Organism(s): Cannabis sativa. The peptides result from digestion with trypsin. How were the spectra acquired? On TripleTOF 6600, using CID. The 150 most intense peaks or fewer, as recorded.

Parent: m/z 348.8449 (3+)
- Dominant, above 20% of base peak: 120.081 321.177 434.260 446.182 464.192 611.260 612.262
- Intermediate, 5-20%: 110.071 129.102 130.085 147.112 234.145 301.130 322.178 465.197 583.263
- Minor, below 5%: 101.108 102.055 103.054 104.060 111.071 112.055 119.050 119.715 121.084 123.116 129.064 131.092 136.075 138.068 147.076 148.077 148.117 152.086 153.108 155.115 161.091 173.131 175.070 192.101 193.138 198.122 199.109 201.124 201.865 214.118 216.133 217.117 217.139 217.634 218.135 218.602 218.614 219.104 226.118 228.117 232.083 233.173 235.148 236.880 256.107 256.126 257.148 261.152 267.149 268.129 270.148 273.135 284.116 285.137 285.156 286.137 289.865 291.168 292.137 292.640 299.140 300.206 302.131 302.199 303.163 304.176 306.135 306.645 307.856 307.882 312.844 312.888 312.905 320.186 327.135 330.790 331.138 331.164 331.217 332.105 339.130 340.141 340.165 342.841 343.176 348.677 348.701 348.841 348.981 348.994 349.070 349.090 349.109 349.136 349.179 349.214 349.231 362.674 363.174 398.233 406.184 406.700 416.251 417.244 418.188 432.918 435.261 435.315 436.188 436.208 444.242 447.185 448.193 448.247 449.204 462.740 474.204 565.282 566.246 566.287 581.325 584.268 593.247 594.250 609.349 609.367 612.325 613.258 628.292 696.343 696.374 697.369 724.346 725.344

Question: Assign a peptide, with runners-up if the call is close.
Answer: HYYFISSK
Match probability: 99%

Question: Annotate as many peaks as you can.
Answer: y3 = 321.177, b4 = 611.260, b3 = 464.192, F immonium = 120.081, y4 = 434.260, b3-H2O = 446.182, b4 isotope = 612.262, b2 = 301.130, y2 = 234.145, y1 = 147.112, a4 = 583.263, b3 isotope = 465.197, y3 isotope = 322.178, H immonium = 110.071, y1-NH3 = 130.085, y1-H2O = 129.102, a2 = 273.135, y4 isotope = 435.261, b3-H2O isotope = 447.185, y4++ = 217.634, y3-H2O = 303.163, b5 = 724.346, y2-H2O = 216.133, prec+++ = 348.841, y4-H2O = 416.251, Y immonium = 136.075, a4 isotope = 584.268, prec-H2O+++ = 342.841, F immonium isotope = 121.084, b2 isotope = 302.131, int SS-CO = 147.076, y3++ = 161.091, b4++ = 306.135, b5++ = 362.674, b3-H2O 2nd isotope = 448.193, int SS = 175.070, int YY = 327.135, y5 = 581.325, b5 isotope = 725.344, K immonium = 101.108, y2 isotope = 235.148, b4-H2O = 593.247, y5++ = 291.168, prec-H2O+++ isotope = 343.176, int YY-CO = 299.140, b5++ isotope = 363.174, int IS = 201.124, y2-NH3 = 217.117, int YYF = 474.204, b4-H2O isotope = 594.250, y1 isotope = 148.117, y3-H2O++ = 152.086, y4++ isotope = 218.135, y2-H2O isotope = 217.139

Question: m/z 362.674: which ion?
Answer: m/z 362.674, ion b5++, the first 5 residues (HYYFI), charge 2+.

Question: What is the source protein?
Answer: chorismate mutase (G4B88_015726, A0A7J6H6C0), residues 480 to 487 (shared; other genes: 2).

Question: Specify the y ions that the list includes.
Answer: y1, y2, y3, y4 and y5.